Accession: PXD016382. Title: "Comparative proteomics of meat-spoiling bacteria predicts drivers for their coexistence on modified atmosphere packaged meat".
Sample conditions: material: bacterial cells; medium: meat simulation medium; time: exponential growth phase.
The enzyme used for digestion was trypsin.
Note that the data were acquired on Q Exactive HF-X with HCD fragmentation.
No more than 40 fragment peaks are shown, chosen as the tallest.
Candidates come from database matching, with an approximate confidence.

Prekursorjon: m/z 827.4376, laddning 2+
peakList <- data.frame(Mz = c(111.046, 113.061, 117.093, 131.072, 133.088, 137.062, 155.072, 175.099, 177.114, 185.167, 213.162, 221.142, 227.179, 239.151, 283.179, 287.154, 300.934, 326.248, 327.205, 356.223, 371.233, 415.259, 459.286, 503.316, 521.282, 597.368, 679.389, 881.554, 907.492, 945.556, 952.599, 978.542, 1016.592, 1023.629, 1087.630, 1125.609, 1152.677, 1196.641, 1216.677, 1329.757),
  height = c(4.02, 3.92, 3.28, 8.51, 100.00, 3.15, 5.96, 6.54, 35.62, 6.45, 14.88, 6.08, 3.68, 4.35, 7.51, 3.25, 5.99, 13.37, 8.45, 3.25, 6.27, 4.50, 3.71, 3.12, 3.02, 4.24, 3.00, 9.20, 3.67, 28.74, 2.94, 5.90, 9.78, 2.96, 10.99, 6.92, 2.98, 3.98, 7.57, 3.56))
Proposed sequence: AGISEAFAEVANYLAK
Confidence: probable, 85%
PTMs: none; Calculated monoisotopic mass: 1652.8410 Da; Matched intensity: 6%; Cleavages seen: 5 of 15; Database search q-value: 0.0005; Taxon: Leuconostoc gelidum; Neutral mass: 1652.861 Da; Residues whose order the peaks leave open: A1-E5, E9-V10, A11-K16
Fragment ions: 679.389 is y6, 907.492 is y8, 978.542 is y9, 1125.609 is y10, 1196.641 is y11